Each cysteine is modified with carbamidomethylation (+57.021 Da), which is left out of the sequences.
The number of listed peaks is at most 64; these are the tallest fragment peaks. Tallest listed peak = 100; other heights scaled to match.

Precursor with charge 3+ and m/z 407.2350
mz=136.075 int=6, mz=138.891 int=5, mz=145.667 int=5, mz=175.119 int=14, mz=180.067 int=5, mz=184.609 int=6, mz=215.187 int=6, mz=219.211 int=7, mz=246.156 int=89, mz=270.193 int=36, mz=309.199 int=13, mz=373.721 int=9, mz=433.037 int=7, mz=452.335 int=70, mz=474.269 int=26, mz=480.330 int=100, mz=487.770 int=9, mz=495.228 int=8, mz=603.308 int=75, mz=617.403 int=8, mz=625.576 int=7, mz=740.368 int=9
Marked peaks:
m/z 175.119: y1
m/z 246.156: y2
m/z 474.269: y4
m/z 603.308: y5
m/z 740.368: y6
m/z 270.193: b2
m/z 480.330: b4
m/z 309.199: b5++
m/z 373.721: b6++
m/z 487.770: b8++
m/z 452.335: a4
Putative peptide: RIPIHELDAR
Conf.: confident
Not ruled out: nothing close
Mass error: -0.1 ppm | Intensity explained: 86% | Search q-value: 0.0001

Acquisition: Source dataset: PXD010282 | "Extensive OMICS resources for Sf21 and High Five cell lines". The study's record names Spodoptera frugiperda and Trichoplusia ni. Sample conditions: strain: High Five; material: cells; extract: tryptic peptides, high pH reversed-phase prefractionated; method: MaxQuant Andromeda peak list, HCD FTMS. Cleavage enzyme: trypsin. Charge deconvolution was applied to those fragments whose charge was readable.